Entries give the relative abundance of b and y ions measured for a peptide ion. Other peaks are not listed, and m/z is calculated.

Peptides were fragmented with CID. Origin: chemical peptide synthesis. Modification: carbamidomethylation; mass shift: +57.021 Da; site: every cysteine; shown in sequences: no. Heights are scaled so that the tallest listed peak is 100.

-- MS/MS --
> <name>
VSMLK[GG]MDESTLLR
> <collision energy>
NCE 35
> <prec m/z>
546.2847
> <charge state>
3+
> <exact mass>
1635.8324
# mass|rel_int %|assignment
175.119|9.0|y1
187.108|9.0|b2
201.147|8.0|y3(2+)
288.203|20.0|y2
295.187|4.0|y5(2+)
318.148|3.0|b3
337.189|4.0|b5(2+)
359.708|4.0|y6(2+)
401.287|20.0|y3
402.709|7.0|b6(2+)
417.222|14.0|y7(2+)
431.232|14.0|b4
460.222|25.0|b7(2+)
482.742|25.0|y8(2+)
502.335|41.0|y4
524.744|24.0|b8(2+)
568.260|9.0|b9(2+)
589.367|34.0|y5
603.811|20.0|y9(2+)
618.784|10.0|b10(2+)
660.353|42.0|y10(2+)
673.370|22.0|b5
675.326|15.0|b11(2+)
718.409|47.0|y6
725.873|100.0|y11(2+)
731.868|10.0|b12(2+)
769.389|38.0|y12(2+)
804.411|9.0|b6
833.436|8.0|y7
919.438|4.0|b7
964.477|3.0|y8
1048.480|2.0|b8

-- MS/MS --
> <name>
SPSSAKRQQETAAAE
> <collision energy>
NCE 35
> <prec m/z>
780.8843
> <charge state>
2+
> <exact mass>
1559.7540
# mass|rel_int %|assignment
359.156|1.0|b4
430.193|2.0|b5
462.219|3.0|y5
550.278|9.0|b10(2+)
558.288|3.0|b6
591.262|3.0|y6
600.802|12.0|b11(2+)
601.810|4.0|y11(2+)
636.321|30.0|b12(2+)
645.326|3.0|y12(2+)
671.839|67.0|b13(2+)
688.842|23.0|y13(2+)
707.358|100.0|b14(2+)
714.389|10.0|b7
719.321|3.0|y7
737.368|4.0|y14(2+)
842.448|9.0|b8
847.379|3.0|y8
970.506|10.0|b9
1003.480|12.0|y9
1099.549|13.0|b10
1131.575|4.0|y10
1200.597|3.0|b11
1202.612|3.0|y11
1271.634|3.0|b12
1289.644|3.0|y12

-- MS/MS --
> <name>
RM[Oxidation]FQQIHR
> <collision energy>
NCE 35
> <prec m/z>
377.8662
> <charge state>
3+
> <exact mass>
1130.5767
# mass|rel_int %|assignment
156.593|9.7|y2(2+)
175.119|29.0|y1
213.135|9.7|y3(2+)
226.110|3.2|b3(2+)
277.164|6.5|y4(2+)
290.139|38.7|b4(2+)
304.144|19.4|b2
312.178|100.0|y2
341.193|6.5|y5(2+)
354.168|41.9|b5(2+)
410.710|16.1|b6(2+)
414.727|9.7|y6(2+)
425.262|80.7|y3
451.212|32.3|b3
479.240|19.4|b7(2+)
488.245|16.1|y7(2+)
553.320|51.6|y4
579.271|25.8|b4
707.329|25.8|b5
820.413|3.2|b6

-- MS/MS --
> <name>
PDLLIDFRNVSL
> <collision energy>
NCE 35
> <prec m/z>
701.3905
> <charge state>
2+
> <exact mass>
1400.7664
# mass|rel_int %|assignment
213.087|13.0|b2
219.134|5.0|y2
326.171|35.0|b3
432.245|1.0|y4
439.255|38.0|b4
485.771|4.0|b8(2+)
542.793|35.0|b9(2+)
552.339|30.0|b5
588.346|18.0|y5
592.327|71.0|b10(2+)
595.351|4.0|y10(2+)
635.843|67.0|b11(2+)
667.366|41.0|b6
735.415|60.0|y6
814.435|8.0|b7
850.442|100.0|y7
963.526|85.0|y8
970.536|12.0|b8
1076.610|25.0|y9
1084.579|10.0|b9
1183.647|29.0|b10
1189.694|11.0|y10
1270.679|2.0|b11
1304.721|2.0|y11

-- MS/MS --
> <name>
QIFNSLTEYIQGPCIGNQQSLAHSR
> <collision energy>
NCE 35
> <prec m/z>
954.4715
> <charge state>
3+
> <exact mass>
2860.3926
# mass|rel_int %|assignment
389.218|2.0|b3
399.210|5.0|y3
463.744|2.0|y8(2+)
470.247|7.0|y4
503.261|1.0|b4
549.276|12.0|y10(2+)
583.331|2.0|y5
590.293|2.0|b5
605.818|2.0|y11(2+)
670.363|7.0|y6
685.833|4.0|y12(2+)
703.377|2.0|b6
734.360|23.0|y13(2+)
762.870|100.0|y14(2+)
798.422|5.0|y7
804.425|3.0|b7
826.900|29.0|y15(2+)
883.442|24.0|y16(2+)
926.480|8.0|y8
933.468|8.0|b8
964.973|17.0|y17(2+)
1029.495|23.0|y18(2+)
1040.523|2.0|y9
1080.019|45.0|y19(2+)
1096.531|4.0|b9
1097.545|14.0|y10
1136.561|23.0|y20(2+)
1180.077|27.0|y21(2+)
1209.615|4.0|b10
1210.629|3.0|y11
1237.098|25.0|y22(2+)
1300.632|1.0|b23(2+)
1310.632|88.0|y23(2+)
1337.674|5.0|b11
1344.148|1.0|b24(2+)
1367.174|1.0|y24(2+)
1394.695|3.0|b12
1467.712|3.0|y13
1524.734|4.0|y14
1652.792|1.0|y15

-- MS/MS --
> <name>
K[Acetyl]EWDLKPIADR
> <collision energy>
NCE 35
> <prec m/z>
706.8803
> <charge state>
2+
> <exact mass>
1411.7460
# mass|rel_int %|assignment
290.146|2.0|y2
300.155|16.0|b2
361.183|5.0|y3
406.753|2.0|y7(2+)
464.267|1.0|y8(2+)
474.267|2.0|y4
486.235|14.0|b3
526.792|1.0|b8(2+)
557.306|37.0|y9(2+)
571.320|100.0|y5
601.262|40.0|b4
619.824|1.0|b10(2+)
621.828|7.0|y10(2+)
699.415|33.0|y6
714.346|15.0|b5
812.499|54.0|y7
842.441|5.0|b6
927.526|22.0|y8
939.493|3.0|b7
1052.578|5.0|b8
1113.605|28.0|y9
1123.615|2.0|b9
1238.642|16.0|b10
1242.648|2.0|y10

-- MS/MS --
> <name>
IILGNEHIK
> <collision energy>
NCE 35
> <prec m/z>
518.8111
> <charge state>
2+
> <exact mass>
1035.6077
# mass|rel_int %|assignment
227.175|22.0|b2
260.197|2.0|y2
340.259|4.0|b3
397.281|3.0|b4
405.727|43.0|y7(2+)
462.269|12.0|y8(2+)
640.366|4.0|b6
697.363|29.0|y6
777.425|3.0|b7
810.447|100.0|y7
890.509|7.0|b8
923.531|2.0|y8

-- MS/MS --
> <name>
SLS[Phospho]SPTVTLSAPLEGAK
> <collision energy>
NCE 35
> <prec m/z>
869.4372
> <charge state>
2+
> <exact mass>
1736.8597
# mass|rel_int %|assignment
275.171|3.0|y3
368.122|2.0|b3
404.214|2.0|y4
455.154|2.0|b4
517.298|3.0|y5
614.351|56.0|y6
642.364|11.0|y13(2+)
653.254|2.0|b6
685.388|43.0|y7
685.880|9.0|y14(2+)
752.323|3.0|b7
769.379|6.0|y15(2+)
772.420|60.0|y8
825.921|6.0|y16(2+)
853.370|5.0|b8
885.504|31.0|y9
966.454|3.0|b9
986.552|100.0|y10
1053.486|2.0|b10
1085.620|9.0|y11
1124.523|2.0|b11
1186.668|8.0|y12
1221.576|1.0|b12
1283.721|40.0|y13
1370.753|6.0|y14
1463.703|2.0|b14
1591.761|1.0|b16

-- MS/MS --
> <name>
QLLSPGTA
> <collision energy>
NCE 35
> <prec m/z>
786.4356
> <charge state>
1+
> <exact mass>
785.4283
# mass|rel_int %|assignment
242.150|2.0|b2
345.177|100.0|y4
355.234|8.0|b3
432.209|60.0|y5
442.266|68.0|b4
539.319|3.0|b5
545.293|12.0|y6
596.340|5.0|b6
658.377|2.0|y7
697.388|33.0|b7

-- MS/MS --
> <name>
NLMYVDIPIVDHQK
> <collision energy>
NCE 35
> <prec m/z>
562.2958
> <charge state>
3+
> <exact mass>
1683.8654
# mass|rel_int %|assignment
228.134|8.0|b2
359.175|5.0|b3
418.735|1.0|y7(2+)
475.277|4.0|y8(2+)
522.238|1.0|b4
527.257|4.0|y4
532.790|2.0|y9(2+)
582.325|6.0|y10(2+)
663.856|36.0|y11(2+)
729.376|100.0|y12(2+)
736.333|1.0|b6
785.919|2.0|y13(2+)
836.462|2.0|y7

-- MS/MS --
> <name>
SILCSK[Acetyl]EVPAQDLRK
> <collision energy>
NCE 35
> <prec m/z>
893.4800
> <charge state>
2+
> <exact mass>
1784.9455
# mass|rel_int %|assignment
303.214|1.0|y2
416.298|9.0|y3
474.238|1.0|b4
531.325|6.0|y4
628.321|1.0|b11(2+)
656.865|3.0|y11(2+)
659.383|3.0|y5
730.421|3.0|y6
731.376|2.0|b6
736.880|14.0|y12(2+)
793.422|15.0|y13(2+)
820.427|2.0|b14(2+)
827.473|100.0|y7
860.418|10.0|b7
926.542|19.0|y8
959.487|11.0|b8
1055.584|13.0|y9
1056.539|6.0|b9
1225.690|6.0|y10
1255.635|1.0|b11
1312.722|8.0|y11
1370.662|2.0|b12
1472.753|3.0|y12
1639.847|2.0|b14